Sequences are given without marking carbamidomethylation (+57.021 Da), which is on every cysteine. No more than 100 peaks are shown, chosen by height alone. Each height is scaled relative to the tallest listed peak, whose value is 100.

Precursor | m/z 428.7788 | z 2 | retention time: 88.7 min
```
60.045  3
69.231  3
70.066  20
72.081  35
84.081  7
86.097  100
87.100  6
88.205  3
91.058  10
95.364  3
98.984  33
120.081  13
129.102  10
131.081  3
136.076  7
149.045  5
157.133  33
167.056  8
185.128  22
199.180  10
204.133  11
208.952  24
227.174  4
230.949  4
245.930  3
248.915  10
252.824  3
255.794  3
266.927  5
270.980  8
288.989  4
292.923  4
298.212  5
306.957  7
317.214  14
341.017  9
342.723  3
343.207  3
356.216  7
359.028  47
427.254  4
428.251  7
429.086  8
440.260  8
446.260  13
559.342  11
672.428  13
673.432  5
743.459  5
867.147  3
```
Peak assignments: 204.13 y2 +GK, 317.21 y3 +L, 446.26 y4 +E, 559.34 y5 +I, 672.43 y6 +L, 743.46 y7 +A, 185.13 b2 +LA, 298.21 b3 +L, 129.10 y1-H2O, 428.25 y4-H2O, 157.13 a2, 199.18 internal-LI-CO, 227.17 internal-LI, 356.22 internal-LIE, 427.25 internal-ALIE, 84.08 immonium K-NH3, 86.10 immonium L/I, 87.10 immonium L/I iso1, 673.43 y6 iso1
Proposed sequence: LALIELGK
Confidence in the match: 99%
Formula: C40H73N9O11 | Theoretical neutral mass: 855.5430 Da | Precursor mass error: +0.1 ppm | Intensity explained: 49% | Bond coverage: 6 of 7 | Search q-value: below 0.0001 | Source protein: PNPLA domain-containing protein (BATR1942_10570, A0ABM5LYP4) | Taxon: Bacillus atrophaeus | Observed mass: 855.543 Da | Stretches of unproven order: G7-K8

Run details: Sample source (organism): Bacillus atrophaeus ATCC 9372. Spore proteins briefly migrated on SDS-PAGE, excised as a single band, trypsin digested, and analysed by LC-MS/MS on a Q Exactive HF. Recorded for this sample: strain: ATCC 9372; material: spores; extract: SDS-PAGE single band, trypsin digest. The protease used was trypsin. Spectrometer: Q Exactive HF.